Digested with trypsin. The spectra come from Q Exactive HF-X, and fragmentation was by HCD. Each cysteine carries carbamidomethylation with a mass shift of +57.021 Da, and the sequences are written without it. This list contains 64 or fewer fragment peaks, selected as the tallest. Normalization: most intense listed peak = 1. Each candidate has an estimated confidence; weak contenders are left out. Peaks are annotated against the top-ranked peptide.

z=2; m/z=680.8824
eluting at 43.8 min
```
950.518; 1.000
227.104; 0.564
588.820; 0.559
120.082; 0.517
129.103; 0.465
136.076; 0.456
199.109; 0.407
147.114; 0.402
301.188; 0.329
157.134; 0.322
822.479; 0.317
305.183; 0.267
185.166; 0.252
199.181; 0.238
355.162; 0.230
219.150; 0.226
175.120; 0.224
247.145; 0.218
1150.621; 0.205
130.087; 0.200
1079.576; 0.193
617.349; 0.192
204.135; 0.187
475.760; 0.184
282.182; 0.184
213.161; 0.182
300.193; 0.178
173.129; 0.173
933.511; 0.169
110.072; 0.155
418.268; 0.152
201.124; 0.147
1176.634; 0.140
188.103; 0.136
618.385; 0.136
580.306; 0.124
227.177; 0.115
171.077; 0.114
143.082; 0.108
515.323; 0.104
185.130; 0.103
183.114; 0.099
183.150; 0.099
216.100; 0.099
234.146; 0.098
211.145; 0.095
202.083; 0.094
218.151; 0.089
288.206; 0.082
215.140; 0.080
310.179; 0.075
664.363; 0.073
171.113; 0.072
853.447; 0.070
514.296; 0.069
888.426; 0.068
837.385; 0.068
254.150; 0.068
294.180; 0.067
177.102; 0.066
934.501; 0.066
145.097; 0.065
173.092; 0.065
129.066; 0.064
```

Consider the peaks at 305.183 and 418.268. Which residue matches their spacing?
The gap equals 113.085 and corresponds to leucine or isoleucine (L/I), which has a residue mass of 113.084.

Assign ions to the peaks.
147.114 is y1; 218.151 is y2; 305.183 is y3; 418.268 is y4; 618.385 is y6; 822.479 is y8; 1079.576 is y10; 1176.634 is y11; 588.820 is y11^2; 185.130 is b2; 282.182 is b3; 129.103 is y1-18; 130.087 is y1-17; 201.124 is y2-17; 301.188 is y6-17^2; 933.511 is y9-17; 580.306 is y11-17^2; 157.134 is a2; 183.150 is internal-LP-28; 185.166 is internal-VL-28; 199.109 is internal-PE-28; 211.145 is internal-LP; 213.161 is internal-VL; 227.104 is internal-PE; 300.193 is internal-VLS; 355.162 is internal-PEQ; 120.082 is imm(F)

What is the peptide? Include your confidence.
1. ALPEQGFTVLSAK, firm

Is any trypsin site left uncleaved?
None were missed.

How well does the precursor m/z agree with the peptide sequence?
Theoretical m/z 680.8772; mass error +7.7 ppm.